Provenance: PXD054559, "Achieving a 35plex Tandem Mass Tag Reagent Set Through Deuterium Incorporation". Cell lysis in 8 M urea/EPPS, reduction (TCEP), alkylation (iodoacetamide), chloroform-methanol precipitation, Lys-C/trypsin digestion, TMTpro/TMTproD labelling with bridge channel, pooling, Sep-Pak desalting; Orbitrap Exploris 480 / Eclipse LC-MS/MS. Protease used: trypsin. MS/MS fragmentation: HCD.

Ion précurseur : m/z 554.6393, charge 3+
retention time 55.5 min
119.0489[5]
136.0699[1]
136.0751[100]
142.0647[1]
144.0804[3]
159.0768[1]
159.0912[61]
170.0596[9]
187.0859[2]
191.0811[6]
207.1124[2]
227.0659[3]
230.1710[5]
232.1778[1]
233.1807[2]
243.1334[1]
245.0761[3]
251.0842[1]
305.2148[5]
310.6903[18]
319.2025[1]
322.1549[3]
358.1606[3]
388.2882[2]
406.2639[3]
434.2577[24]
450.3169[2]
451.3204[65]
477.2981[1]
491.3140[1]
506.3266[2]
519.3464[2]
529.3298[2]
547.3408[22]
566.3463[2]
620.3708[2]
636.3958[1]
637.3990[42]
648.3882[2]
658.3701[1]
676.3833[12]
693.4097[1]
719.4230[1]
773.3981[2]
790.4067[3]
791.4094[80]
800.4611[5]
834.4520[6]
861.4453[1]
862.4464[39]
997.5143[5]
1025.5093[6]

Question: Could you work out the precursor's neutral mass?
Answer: 1660.896 Da, i.e. (m/z − 1.00728) × 3.

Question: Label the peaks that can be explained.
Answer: y1 = 451.3204, y2 = 637.3990, y2^2 = 319.2025, y3 = 800.4611, b1 = 434.2577, b2 = 547.3408, b3 = 676.3833, b4 = 791.4094, b5 = 862.4464, b6 = 1025.5093, y2-NH3 = 620.3708, y2-NH3^2 = 310.6903, b2-H2O = 529.3298, b3-H2O = 658.3701, b4-H2O = 773.3981, a1 = 406.2639, a2 = 519.3464, a3 = 648.3882, a5 = 834.4520, a6 = 997.5143, ED-H2O internal = 227.0659, LE internal = 243.1334, ED internal = 245.0761, LED internal = 358.1606, imm Y = 136.0751, imm W = 159.0912, intact tag = 305.2148

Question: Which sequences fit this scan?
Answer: [TMTpro]-ELEDAYWK[TMTpro]
Est. probability: 99%

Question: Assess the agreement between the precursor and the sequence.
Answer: The m/z calculates to 554.6392, so the error is +0.2 ppm.